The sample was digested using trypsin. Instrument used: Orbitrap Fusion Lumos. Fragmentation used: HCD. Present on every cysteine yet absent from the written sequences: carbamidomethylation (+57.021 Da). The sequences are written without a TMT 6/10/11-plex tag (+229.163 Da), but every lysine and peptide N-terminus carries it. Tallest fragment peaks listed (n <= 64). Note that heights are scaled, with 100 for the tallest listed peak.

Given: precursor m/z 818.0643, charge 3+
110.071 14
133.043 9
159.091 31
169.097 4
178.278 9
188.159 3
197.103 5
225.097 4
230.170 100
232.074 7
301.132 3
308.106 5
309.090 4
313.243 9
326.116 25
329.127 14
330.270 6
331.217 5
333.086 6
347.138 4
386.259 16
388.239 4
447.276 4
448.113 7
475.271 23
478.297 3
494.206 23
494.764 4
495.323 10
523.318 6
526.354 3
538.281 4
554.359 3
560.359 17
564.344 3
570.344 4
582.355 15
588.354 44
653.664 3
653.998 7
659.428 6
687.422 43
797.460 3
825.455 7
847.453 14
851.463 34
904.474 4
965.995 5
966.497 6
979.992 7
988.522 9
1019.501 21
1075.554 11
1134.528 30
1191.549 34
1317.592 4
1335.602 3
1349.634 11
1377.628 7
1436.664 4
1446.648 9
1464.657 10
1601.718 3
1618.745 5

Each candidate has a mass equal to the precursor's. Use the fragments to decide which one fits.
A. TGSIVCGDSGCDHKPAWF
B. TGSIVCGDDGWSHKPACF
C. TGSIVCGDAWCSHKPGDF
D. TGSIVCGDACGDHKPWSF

Answer: B
b and y ion matches: 8 for A, 21 for B, 9 for C and 8 for D.

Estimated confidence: 99%
Peak annotations:
y2	326.12
y4	494.21
y5	851.46
y6	988.52
y6++	494.76
y7	1075.55
y7++	538.28
b1	331.22
b2	388.24
b3	475.27
b4	588.35
b5	687.42
b6	847.45
b7	904.47
b8	1019.50
b9	1134.53
b10	1191.55
b11	1377.63
b12	1464.66
b13	1601.72
b14++	979.99
y2-H2O	308.11
b4-H2O	570.34
b12-H2O	1446.65
a3	447.28
a4	560.36
a5	659.43
a11	1349.63
a12	1436.66
internal-PA	169.10
internal-SH-CO	197.10
internal-SH	225.10
internal-AC	232.07
internal-PAC	329.13
internal-CGD	333.09
internal-CGDD	448.11
internal-HK	495.32
internal-KPA	526.35
internal-SHK-H2O	564.34
internal-SHK	582.36
Imm-H	110.07
Imm-C(cam)	133.04
Imm-W	159.09
intact tag	230.17